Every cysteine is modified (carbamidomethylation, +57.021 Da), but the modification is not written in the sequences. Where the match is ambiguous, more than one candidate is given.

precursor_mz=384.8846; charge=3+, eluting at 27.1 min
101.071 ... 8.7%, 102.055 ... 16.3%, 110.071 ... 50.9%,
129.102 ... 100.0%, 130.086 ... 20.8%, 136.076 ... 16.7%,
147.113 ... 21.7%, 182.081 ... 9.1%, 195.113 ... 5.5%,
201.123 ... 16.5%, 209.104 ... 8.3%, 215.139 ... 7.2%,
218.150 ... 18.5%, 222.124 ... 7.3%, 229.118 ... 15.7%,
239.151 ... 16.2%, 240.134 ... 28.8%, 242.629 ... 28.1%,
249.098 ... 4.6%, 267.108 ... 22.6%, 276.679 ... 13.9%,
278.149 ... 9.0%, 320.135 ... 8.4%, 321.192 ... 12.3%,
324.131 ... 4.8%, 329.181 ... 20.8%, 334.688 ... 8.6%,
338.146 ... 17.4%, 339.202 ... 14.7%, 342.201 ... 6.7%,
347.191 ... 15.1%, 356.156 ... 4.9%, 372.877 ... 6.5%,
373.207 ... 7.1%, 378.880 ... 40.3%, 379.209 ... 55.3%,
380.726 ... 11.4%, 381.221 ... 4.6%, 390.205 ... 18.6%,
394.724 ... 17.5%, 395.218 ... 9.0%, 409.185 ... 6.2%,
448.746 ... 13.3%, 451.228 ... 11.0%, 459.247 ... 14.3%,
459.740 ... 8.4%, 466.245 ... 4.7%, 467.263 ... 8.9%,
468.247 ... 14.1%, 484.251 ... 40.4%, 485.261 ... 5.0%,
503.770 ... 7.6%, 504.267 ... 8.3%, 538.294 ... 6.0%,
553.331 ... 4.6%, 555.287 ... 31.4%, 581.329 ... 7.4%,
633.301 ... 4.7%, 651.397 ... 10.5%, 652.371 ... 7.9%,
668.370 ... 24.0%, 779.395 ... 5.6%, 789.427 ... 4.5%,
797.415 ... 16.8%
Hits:
#1 QKVELAHEAK	99%
PTMs: none
Precursor error: +1.8 ppm
Bond coverage: 8 of 9
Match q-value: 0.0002
Source protein: ATP synthase subunit 4, mitochondrial (ATP4, P05626)
Neutral mass: 1151.632 Da
Annotation:
ion	m/z
y1-H2O	129.102
parent-NH3+++	379.209
H immonium	110.071
y4	484.251
parent-H2O+++	378.880
y5	555.287
b2-NH3	240.134
y4++	242.629
y6	668.370
internal-HE	267.108
y1	147.113
y1-NH3	130.086
y3-H2O	329.181
y7-H2O++	390.205
y2	218.150
b7-H2O++	394.724
internal-AHE	338.146
y7	797.415
y2-NH3	201.123
E immonium	102.055
b2-H2O	239.151
internal-VE	229.118
y3	347.191
b3-NH3	339.202
b8-H2O++	459.247
b8++	468.247
y8++	448.746
internal-ELAH	451.228
y5++	278.149
b7-NH3++	395.218
b4-H2O	467.263
a1	101.071
y6++	334.688
b8-NH3++	459.740
internal-AHE-H2O	320.135
internal-AH	209.104
b9++ M+1	504.267
b6-NH3	652.371
b9++	503.770
b5-NH3	581.329
internal-VEL	342.201
internal-AHEA	409.185
y4-H2O	466.245
internal-HE-H2O	249.098
b7-NH3	789.427

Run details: Organism of origin: Saccharomyces cerevisiae. Recorded for this sample: material: mitochondria. The proteins had been digested by trypsin. Spectrometer: Orbitrap Exploris 480.